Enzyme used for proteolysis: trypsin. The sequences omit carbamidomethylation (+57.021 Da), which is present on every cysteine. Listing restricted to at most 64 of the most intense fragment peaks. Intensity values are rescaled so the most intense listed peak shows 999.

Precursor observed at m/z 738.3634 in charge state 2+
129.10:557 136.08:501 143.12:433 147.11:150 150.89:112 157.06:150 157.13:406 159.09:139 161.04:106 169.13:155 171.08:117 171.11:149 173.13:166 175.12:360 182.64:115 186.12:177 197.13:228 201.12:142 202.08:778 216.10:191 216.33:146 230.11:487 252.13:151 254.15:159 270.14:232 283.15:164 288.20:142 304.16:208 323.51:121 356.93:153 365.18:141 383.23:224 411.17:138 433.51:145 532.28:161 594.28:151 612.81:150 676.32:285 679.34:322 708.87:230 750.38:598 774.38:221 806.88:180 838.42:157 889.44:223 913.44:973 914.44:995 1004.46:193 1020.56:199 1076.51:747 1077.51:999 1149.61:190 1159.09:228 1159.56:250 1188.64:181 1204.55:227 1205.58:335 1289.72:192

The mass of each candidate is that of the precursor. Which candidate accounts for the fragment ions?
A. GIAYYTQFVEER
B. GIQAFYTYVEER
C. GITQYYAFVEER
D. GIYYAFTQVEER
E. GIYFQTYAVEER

C

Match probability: 99%
Matched peaks:
- 136.08: imm Y
- 143.12: a(2)
- 171.11: b(2)
- 175.12: y(1)
- 254.15: b(3)-H2O
- 304.16: y(2)
- 532.28: y(4)
- 594.28: y(9)-NH3^2
- 679.34: y(5)
- 750.38: y(6)
- 913.44: y(7)
- 914.44: y(7)+i
- 1076.51: y(8)
- 1077.51: y(8)+i
- 1204.55: y(9)